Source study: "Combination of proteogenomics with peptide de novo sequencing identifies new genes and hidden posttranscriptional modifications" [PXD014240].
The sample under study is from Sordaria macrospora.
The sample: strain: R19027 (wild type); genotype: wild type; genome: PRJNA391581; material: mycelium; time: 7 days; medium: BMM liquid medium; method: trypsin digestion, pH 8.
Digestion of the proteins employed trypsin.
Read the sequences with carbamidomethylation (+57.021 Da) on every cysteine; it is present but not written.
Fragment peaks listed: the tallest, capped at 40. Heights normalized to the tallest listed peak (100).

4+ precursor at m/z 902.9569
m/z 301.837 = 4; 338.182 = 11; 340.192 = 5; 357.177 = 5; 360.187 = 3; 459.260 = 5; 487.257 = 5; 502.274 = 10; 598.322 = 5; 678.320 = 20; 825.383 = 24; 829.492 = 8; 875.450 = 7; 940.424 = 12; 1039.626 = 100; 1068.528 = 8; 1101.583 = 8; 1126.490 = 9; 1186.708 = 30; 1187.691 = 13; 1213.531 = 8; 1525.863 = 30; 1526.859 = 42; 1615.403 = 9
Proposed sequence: LENLGAGDQGIMFGYATDETPELFPLTLLFAHK, 90%
Modified residues: none
Formula: C166H250N38O50S
Calculated mass: 3607.7909 Da
Share of listed intensity explained: 68%
Cleavages seen: 8 of 32
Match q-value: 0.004
Protein: S-adenosylmethionine synthase (SMACR_04316, A0A8S8ZY57)
Residues: 126-158
Taxon: Sordaria macrospora
Order not fixed by the main ion series: L1-N3, L4-A6, G7-I11, M12-T20, P21-L23, P25-L26, T27-L29, F30-K33
Peak annotations:
m/z 301.837 = 4 <?>; 338.182 = 11 <y_3-NH3>; 340.192 = 5 <?>; 357.177 = 5 <b_3>; 360.187 = 3 <?>; 459.260 = 5 <internal FPLT>; 487.257 = 5 <internal PELF>; 502.274 = 10 <y_4>; 598.322 = 5 <b_6>; 678.320 = 20 <?>; 825.383 = 24 <?>; 829.492 = 8 <y_7>; 875.450 = 7 <?>; 940.424 = 12 <?>; 1039.626 = 100 <y_9>; 1068.528 = 8 <b_11>; 1101.583 = 8 <?>; 1126.490 = 9 <?>; 1186.708 = 30 <y_10>; 1187.691 = 13 <?>; 1213.531 = 8 <?>; 1525.863 = 30 <y_13>; 1526.859 = 42 <y_13 M+1>; 1615.403 = 9 <?>